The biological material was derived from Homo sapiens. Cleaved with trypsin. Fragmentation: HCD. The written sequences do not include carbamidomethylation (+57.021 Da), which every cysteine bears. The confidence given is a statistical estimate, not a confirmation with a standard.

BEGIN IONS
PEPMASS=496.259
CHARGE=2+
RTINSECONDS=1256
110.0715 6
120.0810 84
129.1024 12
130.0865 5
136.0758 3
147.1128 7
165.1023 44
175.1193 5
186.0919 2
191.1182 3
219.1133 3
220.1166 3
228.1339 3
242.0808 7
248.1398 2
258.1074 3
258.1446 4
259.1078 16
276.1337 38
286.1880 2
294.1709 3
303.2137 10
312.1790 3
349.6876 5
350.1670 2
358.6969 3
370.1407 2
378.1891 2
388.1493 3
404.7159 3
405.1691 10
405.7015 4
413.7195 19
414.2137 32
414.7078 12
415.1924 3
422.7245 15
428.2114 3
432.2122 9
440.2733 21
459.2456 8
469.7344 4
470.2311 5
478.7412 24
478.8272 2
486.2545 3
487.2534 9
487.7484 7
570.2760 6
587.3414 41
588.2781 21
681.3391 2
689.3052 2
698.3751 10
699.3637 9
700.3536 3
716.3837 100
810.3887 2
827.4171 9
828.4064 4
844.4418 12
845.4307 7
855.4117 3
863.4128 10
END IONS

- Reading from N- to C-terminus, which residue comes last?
  K, lysine.

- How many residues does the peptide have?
  Peptide length = 7 residues.

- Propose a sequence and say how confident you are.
  FQEFHRK, 99%

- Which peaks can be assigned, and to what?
  110.0715 (immonium H) | 120.0810 (immonium F) | 129.1024 (y1-H2O) | 130.0865 (y1-NH3) | 147.1128 (y1) | 248.1398 (a2) | 258.1074 (QE internal) | 259.1078 (b2-NH3) | 276.1337 (b2) | 286.1880 (y2-NH3) | 294.1709 (y4++) | 303.2137 (y2) | 349.6876 (y5-H2O++) | 358.6969 (y5++) | 388.1493 (b3-NH3) | 413.7195 (y6-H2O++) | 414.2137 (y6-NH3++) | 422.7245 (y6++) | 440.2733 (y3) | 487.2534 (precursor-H2O++) | 487.7484 (precursor-NH3++) | 570.2760 (EFHR internal) | 587.3414 (y4) | 689.3052 (b5) | 698.3751 (y5-H2O) | 699.3637 (y5-NH3) | 716.3837 (y5) | 827.4171 (y6-NH3) | 844.4418 (y6)